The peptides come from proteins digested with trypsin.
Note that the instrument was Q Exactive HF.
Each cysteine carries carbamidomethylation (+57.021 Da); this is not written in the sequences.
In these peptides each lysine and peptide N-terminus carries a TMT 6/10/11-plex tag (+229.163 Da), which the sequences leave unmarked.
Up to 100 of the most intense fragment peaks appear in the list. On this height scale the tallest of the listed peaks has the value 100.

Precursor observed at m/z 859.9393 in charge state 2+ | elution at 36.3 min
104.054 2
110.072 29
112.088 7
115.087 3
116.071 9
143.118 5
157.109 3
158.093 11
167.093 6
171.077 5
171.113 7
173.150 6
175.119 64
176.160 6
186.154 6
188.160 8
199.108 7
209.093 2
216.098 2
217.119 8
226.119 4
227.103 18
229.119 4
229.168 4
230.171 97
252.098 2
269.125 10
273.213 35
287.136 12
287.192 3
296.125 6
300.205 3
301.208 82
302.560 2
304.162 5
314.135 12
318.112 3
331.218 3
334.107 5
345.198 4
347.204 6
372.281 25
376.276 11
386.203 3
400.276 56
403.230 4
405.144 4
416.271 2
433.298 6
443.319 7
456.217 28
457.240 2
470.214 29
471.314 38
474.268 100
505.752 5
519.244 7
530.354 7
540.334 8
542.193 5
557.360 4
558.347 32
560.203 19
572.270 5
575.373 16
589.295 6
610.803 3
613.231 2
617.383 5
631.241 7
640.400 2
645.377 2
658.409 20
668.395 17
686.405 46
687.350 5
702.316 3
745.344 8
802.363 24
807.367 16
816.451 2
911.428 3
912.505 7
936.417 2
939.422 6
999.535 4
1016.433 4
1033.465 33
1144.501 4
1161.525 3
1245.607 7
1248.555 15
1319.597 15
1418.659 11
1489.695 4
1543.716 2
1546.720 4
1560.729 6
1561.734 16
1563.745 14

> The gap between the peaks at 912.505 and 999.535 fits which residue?
The interval measures 87.030 and matches serine (S), residue mass 87.032.

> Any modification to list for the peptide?
The answer is no.

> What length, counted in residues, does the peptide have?
Number of residues: 14.

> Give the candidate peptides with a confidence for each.
1. AVASQPESMDAVER | 99%

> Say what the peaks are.
104.05 immonium M, 112.09 immonium R-17, 143.12 int(VA-28), 157.11 y1-18, 158.09 y1-17, 171.11 int(VA), 175.12 y1, 199.11 int(PE-28), 209.09 int(PE-18), 216.10 int(SQ), 226.12 int(QP), 227.10 int(PE), 229.12 int(VE), 230.17 tag ion, 273.21 a1, 287.14 y2-17, 296.13 int(PES-18), 301.21 b1, 304.16 y2, 314.14 int(PES), 318.11 int(MDA), 334.11 int(SMD), 372.28 a2, 386.20 y3-17, 400.28 b2, 403.23 y3, 405.14 int(SMDA), 443.32 a3, 457.24 y4-17, 471.31 b3, 474.27 y4, 530.35 a4, 540.33 b4-18, 558.35 b4, 560.20 int(PESMD), 572.27 y5-17, 589.30 y5, 631.24 int(PESMDA), 658.41 a5, 668.40 b5-18, 686.41 b5, 807.37 y7, 912.51 b7, 936.42 y8, 999.54 b8, 1016.43 y9-17, 1033.47 y9, 1144.50 y10-17, 1161.53 y10, 1245.61 b10, 1248.56 y11, 1319.60 y12, 1418.66 y13

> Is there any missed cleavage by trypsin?
Count: 0.

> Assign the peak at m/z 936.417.
The peak at m/z 936.417 is the ion y8, which here means the last 8 residues (ESMDAVER), charge 1+.

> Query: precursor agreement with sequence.
By calculation the m/z is 859.9327, which means an error of +7.7 ppm.